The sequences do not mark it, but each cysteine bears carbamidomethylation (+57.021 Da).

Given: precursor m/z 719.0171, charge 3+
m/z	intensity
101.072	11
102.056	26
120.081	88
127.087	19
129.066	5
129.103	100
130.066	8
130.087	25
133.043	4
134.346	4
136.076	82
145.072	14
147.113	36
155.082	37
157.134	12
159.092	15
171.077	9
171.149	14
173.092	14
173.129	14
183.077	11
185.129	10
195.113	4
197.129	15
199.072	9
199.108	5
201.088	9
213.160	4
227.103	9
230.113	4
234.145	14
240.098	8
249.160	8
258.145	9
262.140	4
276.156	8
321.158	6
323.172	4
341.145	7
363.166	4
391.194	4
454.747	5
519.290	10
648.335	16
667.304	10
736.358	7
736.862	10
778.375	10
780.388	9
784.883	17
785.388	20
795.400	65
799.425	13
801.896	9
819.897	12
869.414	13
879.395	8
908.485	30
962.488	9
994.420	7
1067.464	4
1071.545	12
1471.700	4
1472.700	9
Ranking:
1. [+43.0058]-KTEQGPPSSEYIFERESK (more likely than not, 65%)
Measured neutral mass: 2154.029 Da
Assigned peaks: {"147.11": "y1", "234.15": "y2", "519.29": "y4", "648.34": "y5", "795.40": "y6", "908.49": "y7", "454.75": "y7++", "1071.55": "y8", "1471.70": "y12", "736.36": "y12++", "784.88": "y13++", "391.19": "b7++", "129.10": "y1-H2O", "130.09": "y1-NH3", "173.09": "y3-H2O++", "778.38": "y6-NH3", "667.30": "b6-NH3", "1067.46": "b10-NH3", "127.09": "internal-GP-CO", "155.08": "internal-GP", "195.11": "internal-PP", "101.07": "immonium Q", "102.06": "immonium E", "120.08": "immonium F", "136.08": "immonium Y", "736.86": "y12++ iso1", "785.39": "y13++ iso1"}

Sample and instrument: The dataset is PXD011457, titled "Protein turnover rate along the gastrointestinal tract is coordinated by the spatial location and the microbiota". The sample was prepared from Mus musculus. Recorded for this sample: fraction: SAX fraction pH 3. Proteins were digested with trypsin. Fragmentation was carried out by HCD.